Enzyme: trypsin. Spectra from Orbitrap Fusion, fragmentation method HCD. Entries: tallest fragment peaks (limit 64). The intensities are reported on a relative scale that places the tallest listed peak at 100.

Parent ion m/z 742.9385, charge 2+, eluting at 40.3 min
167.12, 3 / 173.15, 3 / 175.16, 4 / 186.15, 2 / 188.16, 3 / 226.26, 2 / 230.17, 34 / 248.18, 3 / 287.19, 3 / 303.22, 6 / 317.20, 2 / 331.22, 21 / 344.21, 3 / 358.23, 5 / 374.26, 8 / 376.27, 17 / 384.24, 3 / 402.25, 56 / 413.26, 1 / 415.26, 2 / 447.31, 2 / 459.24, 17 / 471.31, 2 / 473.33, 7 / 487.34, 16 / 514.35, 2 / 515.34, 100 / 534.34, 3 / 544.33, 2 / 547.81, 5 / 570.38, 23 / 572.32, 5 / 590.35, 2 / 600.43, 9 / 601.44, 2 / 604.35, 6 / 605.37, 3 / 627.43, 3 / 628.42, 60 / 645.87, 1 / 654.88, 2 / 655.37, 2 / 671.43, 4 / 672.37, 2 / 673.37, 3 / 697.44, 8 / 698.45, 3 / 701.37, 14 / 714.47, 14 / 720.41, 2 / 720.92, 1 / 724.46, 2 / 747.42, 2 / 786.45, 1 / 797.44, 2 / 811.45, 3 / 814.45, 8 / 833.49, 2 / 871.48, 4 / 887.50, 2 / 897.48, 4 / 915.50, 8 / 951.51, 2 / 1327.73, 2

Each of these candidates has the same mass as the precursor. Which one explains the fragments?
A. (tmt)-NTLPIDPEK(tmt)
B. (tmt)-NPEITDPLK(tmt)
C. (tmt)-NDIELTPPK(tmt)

(tmt)-NDIELTPPK(tmt), choice C.

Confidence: 0.99
Fragment matches:
intact tag: 230.17
y3: 570.38
b2: 459.24
y1: 376.27
b4: 701.37
b5: 814.45
b6: 915.50
y2: 473.33
b3: 572.32
y4: 671.43
b6-H2O: 897.48
y5-NH3²⁺: 384.24
b1: 344.21
a4: 673.37
a6: 887.50
a3: 544.33
a5: 786.45